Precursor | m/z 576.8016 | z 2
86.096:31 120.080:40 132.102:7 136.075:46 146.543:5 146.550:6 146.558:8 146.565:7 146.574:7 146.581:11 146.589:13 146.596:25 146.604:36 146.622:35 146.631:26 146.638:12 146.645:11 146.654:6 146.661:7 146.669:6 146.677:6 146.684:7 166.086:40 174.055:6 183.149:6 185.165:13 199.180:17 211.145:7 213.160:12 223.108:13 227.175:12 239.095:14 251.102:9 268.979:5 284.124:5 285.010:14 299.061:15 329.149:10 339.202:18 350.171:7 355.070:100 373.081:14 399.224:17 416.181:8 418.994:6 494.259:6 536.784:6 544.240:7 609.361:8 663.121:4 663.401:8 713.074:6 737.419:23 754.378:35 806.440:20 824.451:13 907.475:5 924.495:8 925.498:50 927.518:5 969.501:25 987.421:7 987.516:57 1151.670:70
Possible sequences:
* VLGEPLQSYF 99%
Modified residues: none; Bonds covered: 6 of 9; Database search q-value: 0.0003; Protein match: HEAT repeat-containing protein 1 (HEATR1, Q9H583); Measured neutral mass: 1151.589 Da
Explained peaks: imm. L/I at 86.10; imm. F at 120.08; imm. Y at 136.08; y1 at 166.09; a2 at 185.17; b2 at 213.16; internal-GEP at 284.12; y2 at 329.15; internal-PLQ at 339.20; b4 at 399.22; y3 at 416.18; y4 at 544.24; b6 at 609.36; b7 at 737.42; y6 at 754.38; b8-H2O at 806.44; b8 at 824.45; b9-H2O at 969.50; b9 at 987.52

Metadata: The sample analysed here came from Homo sapiens. Was there a digestion step? No, the peptides were measured without protease treatment. Spectra were acquired on Orbitrap Fusion.